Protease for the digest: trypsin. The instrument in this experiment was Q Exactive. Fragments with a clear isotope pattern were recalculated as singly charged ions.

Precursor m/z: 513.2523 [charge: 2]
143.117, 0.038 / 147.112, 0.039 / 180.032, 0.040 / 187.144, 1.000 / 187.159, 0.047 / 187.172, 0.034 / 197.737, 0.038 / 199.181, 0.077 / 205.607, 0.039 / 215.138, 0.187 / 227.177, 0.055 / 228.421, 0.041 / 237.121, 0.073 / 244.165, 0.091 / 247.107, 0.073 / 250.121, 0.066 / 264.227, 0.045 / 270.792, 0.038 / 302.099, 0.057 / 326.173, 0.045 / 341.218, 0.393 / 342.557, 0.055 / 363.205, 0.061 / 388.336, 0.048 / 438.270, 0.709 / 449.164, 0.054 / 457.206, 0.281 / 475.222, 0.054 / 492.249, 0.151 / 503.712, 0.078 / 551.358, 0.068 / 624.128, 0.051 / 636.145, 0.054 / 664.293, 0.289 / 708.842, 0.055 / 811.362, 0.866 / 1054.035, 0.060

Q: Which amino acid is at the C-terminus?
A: Lysine (K)

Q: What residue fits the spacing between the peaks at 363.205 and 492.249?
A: The residue matching the gap of 129.044 is glutamate (E), residue mass 129.043.

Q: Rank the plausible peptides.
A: TLFGDELCK
How sure: high
Alternatives: nothing close

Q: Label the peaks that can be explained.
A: 147.112 y1 +K; 250.121 y2 +C; 363.205 y3 +L; 492.249 y4 +E; 664.293 y6 +GD; 811.362 y7 +F; 215.138 b2 +TL; 475.222 y4-17; 187.144 a2; 302.099 int. GDE; 449.164 int. FGDE

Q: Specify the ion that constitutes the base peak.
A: Identity of m/z 187.144: a2 - the first 2 residues (TL), charge 1+, minus CO.

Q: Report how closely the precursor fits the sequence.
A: Theory gives m/z 513.2522; the error is then +0.1 ppm.

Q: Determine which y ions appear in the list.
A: y1, y2, y3, y4, y6 and y7.